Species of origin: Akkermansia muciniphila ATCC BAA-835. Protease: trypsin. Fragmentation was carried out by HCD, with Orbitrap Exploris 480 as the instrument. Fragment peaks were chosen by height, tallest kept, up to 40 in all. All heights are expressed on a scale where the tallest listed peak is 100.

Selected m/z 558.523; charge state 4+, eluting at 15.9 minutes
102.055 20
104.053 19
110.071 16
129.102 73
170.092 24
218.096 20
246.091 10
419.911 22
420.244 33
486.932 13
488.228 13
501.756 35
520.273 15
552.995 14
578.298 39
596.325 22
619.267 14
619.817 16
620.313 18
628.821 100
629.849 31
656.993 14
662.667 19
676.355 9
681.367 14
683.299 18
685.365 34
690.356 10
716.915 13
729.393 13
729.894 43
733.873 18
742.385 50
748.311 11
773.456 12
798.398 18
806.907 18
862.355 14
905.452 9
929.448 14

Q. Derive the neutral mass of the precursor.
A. The calculation (m/z − 1.00728) × 4 returns 2230.063 Da.

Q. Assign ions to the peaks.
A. {"628.821": "y11^2+", "129.102": "y1-18", "742.385": "y13^2+", "578.298": "y10^2+", "685.365": "y12^2+", "218.096": "a2", "102.055": "imm(E)", "662.667": "y17^3+", "104.053": "imm(M)", "620.313": "y11-17^2+", "733.873": "y13-17^2+", "798.398": "y14-17^2+", "806.907": "y14^2+", "110.071": "imm(H)", "619.817": "y11-18^2+", "520.273": "y5", "619.267": "b5", "862.355": "b7", "929.448": "y16^2+", "488.228": "b4", "748.311": "b6", "246.091": "b2", "676.355": "y12-18^2+"}

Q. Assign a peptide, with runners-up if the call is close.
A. NMKNMENLTNDRLHTNGTK, almost certain, 99%

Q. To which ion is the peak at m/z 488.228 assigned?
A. m/z 488.228 is due to b4, that is, the first 4 residues (NMKN), charge 1+.

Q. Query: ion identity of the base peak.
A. The signal at m/z 628.821 corresponds to y11^2+, namely the last 11 residues (TNDRLHTNGTK), charge 2+.

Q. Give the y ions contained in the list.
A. y5, y10, y11, y12, y13, y14, y16 and y17.